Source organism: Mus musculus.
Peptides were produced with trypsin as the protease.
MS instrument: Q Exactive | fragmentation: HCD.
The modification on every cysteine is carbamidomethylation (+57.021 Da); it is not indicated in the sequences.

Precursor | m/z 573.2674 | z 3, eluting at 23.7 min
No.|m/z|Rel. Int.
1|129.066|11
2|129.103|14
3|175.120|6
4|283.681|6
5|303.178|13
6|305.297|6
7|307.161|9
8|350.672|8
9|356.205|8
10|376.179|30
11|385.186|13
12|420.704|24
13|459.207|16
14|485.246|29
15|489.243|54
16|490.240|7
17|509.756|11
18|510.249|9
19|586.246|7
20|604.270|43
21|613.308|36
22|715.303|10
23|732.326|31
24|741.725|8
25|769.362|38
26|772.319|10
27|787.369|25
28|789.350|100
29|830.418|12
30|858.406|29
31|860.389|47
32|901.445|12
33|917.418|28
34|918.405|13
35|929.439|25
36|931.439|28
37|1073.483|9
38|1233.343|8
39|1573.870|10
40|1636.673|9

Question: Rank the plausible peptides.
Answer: RQAEQSSAAGQDGEAGR - 99%

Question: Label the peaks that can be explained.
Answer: 175.120 [y1]; 303.178 [y3]; 489.243 [y5]; 604.270 [y6]; 732.326 [y7]; 789.350 [y8]; 860.389 [y9]; 356.205 [b3]; 485.246 [b4]; 613.308 [b5]; 307.161 [b5(2+)]; 350.672 [b6(2+)]; 787.369 [b7]; 858.406 [b8]; 929.439 [b9]; 715.303 [y7-NH3]; 772.319 [y8-NH3]; 769.362 [b7-H2O]; 385.186 [b7-H2O(2+)]; 420.704 [b8-H2O(2+)]; 830.418 [a8]; 901.445 [a9]; 129.066 [int(AG)]

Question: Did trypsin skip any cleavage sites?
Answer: 1 altogether: after R1.

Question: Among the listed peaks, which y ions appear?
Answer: y1, y3, y5, y6, y7, y8 and y9.

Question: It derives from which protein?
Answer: RNA-binding protein PNO1 (Pno1, Q9CPS7), residues 26 to 42.

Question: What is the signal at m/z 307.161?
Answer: The ion b5(2+) accounts for m/z 307.161: the first 5 residues (RQAEQ), charge 2+.